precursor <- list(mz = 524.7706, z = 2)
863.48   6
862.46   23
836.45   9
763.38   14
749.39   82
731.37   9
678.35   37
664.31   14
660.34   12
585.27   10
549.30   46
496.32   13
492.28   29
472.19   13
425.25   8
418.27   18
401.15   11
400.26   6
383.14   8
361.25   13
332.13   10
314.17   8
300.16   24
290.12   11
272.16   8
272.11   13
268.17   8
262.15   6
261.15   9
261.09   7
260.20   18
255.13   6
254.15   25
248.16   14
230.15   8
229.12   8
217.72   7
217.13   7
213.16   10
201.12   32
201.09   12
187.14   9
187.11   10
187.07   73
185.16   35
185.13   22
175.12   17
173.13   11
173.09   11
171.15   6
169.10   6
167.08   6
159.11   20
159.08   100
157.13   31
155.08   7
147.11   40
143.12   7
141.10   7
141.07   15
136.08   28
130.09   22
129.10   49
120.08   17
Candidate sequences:
* DALAEMGTIK (0.99)
Modified residues: none | Formula: C44H77N11O16S | Explained intensity: 60% | Bonds covered: 8 of 9 | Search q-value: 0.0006 | Measured neutral mass: 1047.527 Da
Peak annotations:
863.48   6 = ?
862.46   23 = y8
836.45   9 = ?
763.38   14 = ?
749.39   82 = y7
731.37   9 = y7-H2O
678.35   37 = y6
664.31   14 = ?
660.34   12 = y6-H2O
585.27   10 = ?
549.30   46 = y5
496.32   13 = ?
492.28   29 = ?
472.19   13 = ?
425.25   8 = ?
418.27   18 = y4
401.15   11 = ?
400.26   6 = y4-H2O
383.14   8 = ?
361.25   13 = y3
332.13   10 = int. AEM
314.17   8 = int. LAE
300.16   24 = b3
290.12   11 = int. MGT
272.16   8 = a3
272.11   13 = int. MGT-H2O
268.17   8 = ?
262.15   6 = ?
261.15   9 = ?
261.09   7 = int. EM
260.20   18 = y2
255.13   6 = ?
254.15   25 = ?
248.16   14 = ?
230.15   8 = ?
229.12   8 = ?
217.72   7 = ?
217.13   7 = ?
213.16   10 = ?
201.12   32 = ?
201.09   12 = int. AE
187.14   9 = ?
187.11   10 = ?
187.07   73 = b2
185.16   35 = ?
185.13   22 = int. AL
175.12   17 = ?
173.13   11 = ?
173.09   11 = int. AE-CO
171.15   6 = ?
169.10   6 = ?
167.08   6 = ?
159.11   20 = ?
159.08   100 = a2
157.13   31 = int. AL-CO
155.08   7 = ?
147.11   40 = y1
143.12   7 = ?
141.10   7 = ?
141.07   15 = ?
136.08   28 = ?
130.09   22 = y1-NH3
129.10   49 = y1-H2O
120.08   17 = ?

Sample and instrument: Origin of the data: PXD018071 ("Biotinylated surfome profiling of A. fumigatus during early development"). Sample origin: Aspergillus fumigatus CEA10. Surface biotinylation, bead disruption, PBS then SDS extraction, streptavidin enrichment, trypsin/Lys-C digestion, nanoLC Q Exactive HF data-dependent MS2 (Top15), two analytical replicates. The sample: strain: CEA10; extract: SDS buffer extract. Digestion of the proteins employed trypsin. Source instrument: Q Exactive HF.